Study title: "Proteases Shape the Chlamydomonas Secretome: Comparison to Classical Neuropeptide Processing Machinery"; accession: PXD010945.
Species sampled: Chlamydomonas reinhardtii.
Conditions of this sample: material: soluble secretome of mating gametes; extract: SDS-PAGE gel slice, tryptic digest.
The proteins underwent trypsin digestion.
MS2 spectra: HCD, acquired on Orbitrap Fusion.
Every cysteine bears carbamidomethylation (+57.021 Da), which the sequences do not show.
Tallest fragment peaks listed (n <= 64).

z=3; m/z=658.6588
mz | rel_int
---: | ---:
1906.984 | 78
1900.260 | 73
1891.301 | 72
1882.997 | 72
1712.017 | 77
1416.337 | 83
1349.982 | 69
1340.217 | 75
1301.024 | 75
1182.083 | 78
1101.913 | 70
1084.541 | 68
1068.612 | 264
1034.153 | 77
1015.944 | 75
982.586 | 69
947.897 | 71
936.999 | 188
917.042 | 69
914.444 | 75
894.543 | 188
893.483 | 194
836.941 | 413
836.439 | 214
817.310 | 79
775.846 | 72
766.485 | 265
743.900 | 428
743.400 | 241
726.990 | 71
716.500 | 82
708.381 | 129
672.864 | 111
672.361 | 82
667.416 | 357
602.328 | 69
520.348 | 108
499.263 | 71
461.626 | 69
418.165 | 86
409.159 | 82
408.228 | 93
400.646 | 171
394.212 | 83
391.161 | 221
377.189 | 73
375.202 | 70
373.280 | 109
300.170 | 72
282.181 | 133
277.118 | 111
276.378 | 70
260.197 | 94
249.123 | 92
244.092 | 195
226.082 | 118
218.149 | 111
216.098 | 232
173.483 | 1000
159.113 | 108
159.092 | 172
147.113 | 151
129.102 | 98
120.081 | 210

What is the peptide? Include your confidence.
NEFENNSASSQVFFLLK
Chance of being right: 99%
Alternatives: n/a

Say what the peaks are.
120.081 (imm(F)); 129.102 (y1-H2O); 147.113 (y1); 216.098 (a2); 226.082 (b2-H2O); 244.092 (b2); 260.197 (y2); 373.280 (y3); 375.202 (internal-QVF); 391.161 (b3); 394.212 (internal-VFF); 408.228 (internal-FFL); 520.348 (y4); 667.416 (y5); 766.485 (y6); 817.310 (b7-H2O); 894.543 (y7); 1068.612 (y9)

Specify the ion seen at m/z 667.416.
Identity of m/z 667.416: y5 - the last 5 residues (FFLLK), charge 1+.

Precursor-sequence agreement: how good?
The m/z should be 658.6583 in theory, so the error is +0.8 ppm.

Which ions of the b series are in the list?
b2 and b3.